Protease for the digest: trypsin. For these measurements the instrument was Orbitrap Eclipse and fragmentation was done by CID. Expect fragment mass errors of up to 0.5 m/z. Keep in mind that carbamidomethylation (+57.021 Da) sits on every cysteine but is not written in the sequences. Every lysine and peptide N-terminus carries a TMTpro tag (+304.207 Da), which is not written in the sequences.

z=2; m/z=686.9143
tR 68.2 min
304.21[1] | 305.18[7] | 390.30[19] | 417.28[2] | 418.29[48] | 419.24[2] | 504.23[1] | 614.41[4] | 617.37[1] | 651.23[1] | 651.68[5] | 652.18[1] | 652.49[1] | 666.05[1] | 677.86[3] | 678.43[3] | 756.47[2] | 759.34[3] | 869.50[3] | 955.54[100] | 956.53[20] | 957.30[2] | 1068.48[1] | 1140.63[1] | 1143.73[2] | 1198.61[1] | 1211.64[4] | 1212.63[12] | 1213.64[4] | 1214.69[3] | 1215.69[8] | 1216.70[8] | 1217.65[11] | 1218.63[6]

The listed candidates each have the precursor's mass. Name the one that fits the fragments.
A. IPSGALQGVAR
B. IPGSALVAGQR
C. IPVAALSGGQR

The peptide is IPVAALSGGQR (C).

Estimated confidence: near certain
Annotation: {"390.30": "a1", "417.28": "y4", "418.29": "b1", "419.24": "b1 13C", "614.41": "b3", "677.86": "parent-H2O++", "756.47": "b5", "759.34": "y8", "869.50": "b6", "955.54": "y10"}